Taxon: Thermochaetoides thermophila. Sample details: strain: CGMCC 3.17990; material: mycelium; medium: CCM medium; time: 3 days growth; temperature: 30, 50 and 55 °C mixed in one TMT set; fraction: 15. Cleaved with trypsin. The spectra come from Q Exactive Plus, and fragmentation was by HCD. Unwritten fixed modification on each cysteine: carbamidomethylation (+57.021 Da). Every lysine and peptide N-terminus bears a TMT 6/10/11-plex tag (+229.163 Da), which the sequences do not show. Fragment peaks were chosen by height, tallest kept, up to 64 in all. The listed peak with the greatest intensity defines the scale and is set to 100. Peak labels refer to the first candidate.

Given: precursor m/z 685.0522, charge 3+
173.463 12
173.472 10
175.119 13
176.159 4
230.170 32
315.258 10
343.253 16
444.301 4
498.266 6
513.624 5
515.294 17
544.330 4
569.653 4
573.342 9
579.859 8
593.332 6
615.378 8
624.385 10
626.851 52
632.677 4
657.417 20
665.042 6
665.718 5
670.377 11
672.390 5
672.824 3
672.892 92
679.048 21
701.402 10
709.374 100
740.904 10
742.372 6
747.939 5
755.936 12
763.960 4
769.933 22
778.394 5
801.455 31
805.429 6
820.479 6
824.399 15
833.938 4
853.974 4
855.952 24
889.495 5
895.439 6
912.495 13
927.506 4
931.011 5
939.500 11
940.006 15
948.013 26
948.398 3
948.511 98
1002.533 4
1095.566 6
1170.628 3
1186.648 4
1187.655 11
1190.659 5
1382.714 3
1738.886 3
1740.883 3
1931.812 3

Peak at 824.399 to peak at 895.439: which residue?
The spacing comes out at 71.040. That corresponds to alanine (A), residue mass 71.037.

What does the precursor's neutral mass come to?
Applying (m/z − 1.00728) × 3 yields 2052.135 Da.

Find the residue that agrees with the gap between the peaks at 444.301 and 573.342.
A difference of 129.041 is observed; it matches glutamate (E), residue mass 129.043.

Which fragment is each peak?
- y1, 175.119
- whole tag, 230.170
- a1, 315.258
- b1, 343.253
- b2, 444.301
- y5-NH3, 498.266
- y5, 515.294
- internal DKA, 544.330
- b3, 573.342
- b6^2, 579.859
- b7^2, 615.378
- y10^2, 626.851
- b8^2, 672.892
- p-H2O^3, 679.048
- b9^2, 701.402
- y7, 709.374
- y12^2, 740.904
- b10^2, 769.933
- b5, 801.455
- y13^2, 805.429
- y8, 824.399
- b12^2, 853.974
- y14^2, 855.952
- b13^2, 889.495
- y9, 895.439
- b14-H2O^2, 931.011

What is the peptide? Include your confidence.
ITELDKAN[Deamidated]GHPAATR
P(correct): 0.99